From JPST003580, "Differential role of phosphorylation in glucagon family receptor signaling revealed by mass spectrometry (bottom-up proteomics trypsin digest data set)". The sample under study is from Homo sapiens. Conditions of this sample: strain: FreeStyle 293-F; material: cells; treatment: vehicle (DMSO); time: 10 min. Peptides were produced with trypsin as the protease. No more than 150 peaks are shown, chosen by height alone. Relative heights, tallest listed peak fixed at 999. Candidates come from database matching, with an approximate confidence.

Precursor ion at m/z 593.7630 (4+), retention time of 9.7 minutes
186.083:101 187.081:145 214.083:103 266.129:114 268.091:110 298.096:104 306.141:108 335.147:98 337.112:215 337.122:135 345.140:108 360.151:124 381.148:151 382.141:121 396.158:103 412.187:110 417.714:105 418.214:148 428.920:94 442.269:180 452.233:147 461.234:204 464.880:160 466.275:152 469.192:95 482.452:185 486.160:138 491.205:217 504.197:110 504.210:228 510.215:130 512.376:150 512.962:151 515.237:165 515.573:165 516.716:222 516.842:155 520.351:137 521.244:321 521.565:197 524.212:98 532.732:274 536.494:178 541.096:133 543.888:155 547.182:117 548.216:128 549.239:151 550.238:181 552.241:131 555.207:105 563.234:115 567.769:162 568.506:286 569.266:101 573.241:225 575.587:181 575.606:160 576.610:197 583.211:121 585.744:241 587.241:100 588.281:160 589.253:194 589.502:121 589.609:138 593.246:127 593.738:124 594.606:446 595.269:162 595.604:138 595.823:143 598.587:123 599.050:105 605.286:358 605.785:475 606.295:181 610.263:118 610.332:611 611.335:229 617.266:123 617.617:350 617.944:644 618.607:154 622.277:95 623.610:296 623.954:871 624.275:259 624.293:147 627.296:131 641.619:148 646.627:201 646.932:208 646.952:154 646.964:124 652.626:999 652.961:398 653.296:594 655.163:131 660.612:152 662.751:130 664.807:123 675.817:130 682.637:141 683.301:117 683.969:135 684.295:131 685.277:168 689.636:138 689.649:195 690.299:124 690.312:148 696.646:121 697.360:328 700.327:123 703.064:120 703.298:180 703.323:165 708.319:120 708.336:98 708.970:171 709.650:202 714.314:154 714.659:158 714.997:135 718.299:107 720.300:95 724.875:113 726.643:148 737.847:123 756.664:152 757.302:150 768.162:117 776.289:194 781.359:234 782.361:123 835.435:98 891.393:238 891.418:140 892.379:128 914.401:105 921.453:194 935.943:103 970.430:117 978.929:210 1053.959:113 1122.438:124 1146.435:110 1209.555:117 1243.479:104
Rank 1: SGSGQSSGYSQHGSGSSHSSGYRK
Chance of being right: 99%
Not ruled out: none
Mods: none; Formula: C94H142N34O39; Monoisotopic mass: 2371.0173 Da; Precursor error: +2.3 ppm; Matched intensity: 29%; Backbone bonds with an ion: 13 of 23; Protein's organism: Homo sapiens
What each peak is: 466.275 y3 +YRK, 610.332 y5 +SG, 697.360 y6 +S, 417.714 y7++ +H, 921.453 y8 +S, 461.234 y8++, 1209.555 y12, 605.286 y12++, 737.847 y14++ +QH, 781.359 y15++ +S, 521.244 y15+++, 575.587 y16+++ +Y, 891.393 y17++ +G, 623.610 y18+++ +S, 652.626 y19+++ +S, 714.314 y21+++ +GQ, 504.210 b6, 452.233 y8-H2O++, 567.769 y11-H2O++, 664.807 y13-H2O++, 214.083 b3-H2O, 1146.435 b12-NH3, 573.241 b12-H2O++, 589.253 prec-H2O++++, 589.502 prec-NH3++++, 360.151 SGQS internal, 605.785 y12++ isotope, 611.335 y5 isotope, 652.961 y19+++ isotope, 653.296 y19+++ 2nd isotope